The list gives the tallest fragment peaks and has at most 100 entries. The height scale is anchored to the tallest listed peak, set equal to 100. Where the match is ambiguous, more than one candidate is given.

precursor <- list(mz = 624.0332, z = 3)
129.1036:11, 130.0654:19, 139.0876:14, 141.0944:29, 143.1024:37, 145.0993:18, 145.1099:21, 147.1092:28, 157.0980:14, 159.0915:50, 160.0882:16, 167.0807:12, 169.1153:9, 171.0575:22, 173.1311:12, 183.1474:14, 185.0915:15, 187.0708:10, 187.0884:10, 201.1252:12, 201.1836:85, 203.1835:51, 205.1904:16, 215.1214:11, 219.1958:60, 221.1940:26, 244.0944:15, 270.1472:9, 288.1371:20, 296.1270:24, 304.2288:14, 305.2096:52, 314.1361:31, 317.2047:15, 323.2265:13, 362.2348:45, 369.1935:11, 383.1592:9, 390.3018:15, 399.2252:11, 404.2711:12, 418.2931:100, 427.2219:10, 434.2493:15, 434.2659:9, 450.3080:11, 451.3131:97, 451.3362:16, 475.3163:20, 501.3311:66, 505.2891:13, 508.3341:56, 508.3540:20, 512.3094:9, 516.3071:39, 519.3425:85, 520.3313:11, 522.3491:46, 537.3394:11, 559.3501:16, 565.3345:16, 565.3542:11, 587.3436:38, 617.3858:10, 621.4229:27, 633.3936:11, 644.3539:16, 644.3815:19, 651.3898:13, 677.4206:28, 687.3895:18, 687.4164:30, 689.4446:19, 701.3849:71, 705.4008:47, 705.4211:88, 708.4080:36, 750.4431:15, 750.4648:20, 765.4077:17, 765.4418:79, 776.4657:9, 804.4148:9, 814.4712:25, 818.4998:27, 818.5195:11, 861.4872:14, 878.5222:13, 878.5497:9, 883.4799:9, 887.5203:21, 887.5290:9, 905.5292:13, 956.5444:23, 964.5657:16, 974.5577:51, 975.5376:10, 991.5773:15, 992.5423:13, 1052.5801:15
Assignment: (+304.21)-ITWISSLGGEAK(+304.21)
Est. probability: 0.99
Mods: an iTRAQ 8-plex tag on the N-terminus and an iTRAQ 8-plex tag on K12; Elemental formula: C71[13C]14H140N20[15N]2O24; Theoretical neutral mass: 1869.0821 Da; Mass error: -2.3 ppm; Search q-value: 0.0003; Observed mass: 1869.078 Da; Residues whose order the peaks leave open: none
Ions assigned: 418.2931: b1 | 451.3131: y1 | 705.4211: b3 | 519.3425: b2 | 765.4418: y5 | 501.3311: b2-H2O | 305.2096: cleaved tag | 974.5577: b6-H2O | 159.0915: imm W | 522.3491: y2 | 708.4080: y4 | 687.4164: b3-H2O | 677.4206: a3 | 818.4998: b4 | 390.3018: a1 | 1052.5801: y8 | 861.4872: y6-NH3 | 878.5222: y6 | 651.3898: y3 | 905.5292: b5 | 633.3936: y3-H2O | 887.5290: b5-H2O

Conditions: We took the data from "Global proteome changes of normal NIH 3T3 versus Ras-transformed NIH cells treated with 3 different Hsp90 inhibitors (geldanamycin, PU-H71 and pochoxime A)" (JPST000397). Sample source (organism): Mus musculus. Conditions of this sample: material: cultured fibroblast cells; time: 24 h treatment; medium: DMEM with 10% fetal bovine serum; mixed in run: normal NIH-3T3 and Ras-transformed NIH-3T3 cells treated with vehicle (DMSO), geldanamycin, PU-H71 or pochoxime A. Enzyme: trypsin. Data acquired on TripleTOF 5600.